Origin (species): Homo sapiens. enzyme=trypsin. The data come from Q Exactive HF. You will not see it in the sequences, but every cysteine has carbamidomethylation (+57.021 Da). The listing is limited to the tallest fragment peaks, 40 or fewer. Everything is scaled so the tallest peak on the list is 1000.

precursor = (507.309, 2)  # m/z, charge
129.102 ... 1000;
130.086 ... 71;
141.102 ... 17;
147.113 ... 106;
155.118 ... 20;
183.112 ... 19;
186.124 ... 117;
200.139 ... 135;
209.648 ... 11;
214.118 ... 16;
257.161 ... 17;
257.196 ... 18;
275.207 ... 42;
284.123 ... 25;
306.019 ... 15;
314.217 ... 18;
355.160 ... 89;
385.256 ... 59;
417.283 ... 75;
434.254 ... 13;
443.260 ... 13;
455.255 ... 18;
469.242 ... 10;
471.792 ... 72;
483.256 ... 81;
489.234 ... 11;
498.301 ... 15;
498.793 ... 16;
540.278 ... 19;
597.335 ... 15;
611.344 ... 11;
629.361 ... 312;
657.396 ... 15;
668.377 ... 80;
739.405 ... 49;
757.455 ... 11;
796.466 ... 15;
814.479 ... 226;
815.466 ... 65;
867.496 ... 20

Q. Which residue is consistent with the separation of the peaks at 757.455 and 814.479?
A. The interval measures 57.024 and matches glycine (G), residue mass 57.021.

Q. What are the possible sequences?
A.
#1 AKGKPDAAKK (0.99)

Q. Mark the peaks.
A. 129.10 [y1-H2O] | 629.36 [y6] | 814.48 [y8] | 200.14 [b2] | 186.12 [internal KG] | 147.11 [y1] | 355.16 [internal PDAA] | 483.26 [internal PDAAK] | 668.38 [b7] | 417.28 [y4] | 471.79 [y9²⁺] | 130.09 [y1-NH3] | 385.26 [b4] | 739.41 [b8] | 275.21 [y2] | 284.12 [internal PDA] | 867.50 [b9] | 183.11 [b2-NH3] | 314.22 [internal KGK] | 257.20 [y2-H2O] | 257.16 [b3] | 498.79 [parent-NH3²⁺] | 796.47 [y8-H2O] | 597.34 [b6] | 498.30 [parent-H2O²⁺] | 434.25 [b9²⁺] | 611.34 [y6-H2O] | 757.46 [y7]

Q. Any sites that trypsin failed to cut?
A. Missed after K2 and K9; count 2.

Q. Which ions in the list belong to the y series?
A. y1, y2, y4, y6, y7, y8 and y9.

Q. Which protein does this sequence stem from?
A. High mobility group protein B1 (HMGB1, P09429), residues 164 to 173.